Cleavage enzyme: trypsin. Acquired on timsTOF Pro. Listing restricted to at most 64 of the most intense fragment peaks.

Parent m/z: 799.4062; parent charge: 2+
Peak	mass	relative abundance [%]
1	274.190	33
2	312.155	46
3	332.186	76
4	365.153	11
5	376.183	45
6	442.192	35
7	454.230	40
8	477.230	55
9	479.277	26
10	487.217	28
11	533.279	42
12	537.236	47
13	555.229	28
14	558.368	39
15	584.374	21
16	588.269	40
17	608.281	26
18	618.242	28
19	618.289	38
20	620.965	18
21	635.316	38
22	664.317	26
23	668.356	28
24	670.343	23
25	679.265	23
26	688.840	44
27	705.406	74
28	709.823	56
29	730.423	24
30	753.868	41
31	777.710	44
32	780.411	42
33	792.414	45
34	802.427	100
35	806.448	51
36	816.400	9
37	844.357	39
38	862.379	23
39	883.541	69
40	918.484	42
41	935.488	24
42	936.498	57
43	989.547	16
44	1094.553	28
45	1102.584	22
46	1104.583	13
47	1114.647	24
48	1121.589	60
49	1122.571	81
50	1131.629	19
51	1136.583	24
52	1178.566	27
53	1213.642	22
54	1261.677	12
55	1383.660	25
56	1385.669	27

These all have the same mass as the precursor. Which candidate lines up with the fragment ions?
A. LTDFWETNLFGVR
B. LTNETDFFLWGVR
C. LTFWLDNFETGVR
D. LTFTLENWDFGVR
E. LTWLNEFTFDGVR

A
Ion types: b and y; matched: 7 for A, 3 for B, 2 for C, 2 for D and 2 for E.

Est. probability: 0.99
Peak labels: {"y2": 274.190, "y6": 705.406, "y7": 806.448, "y8": 935.488, "y9": 1121.589, "y11": 1383.660, "b4": 477.230, "y8-NH3": 918.484, "b3-H2O": 312.155}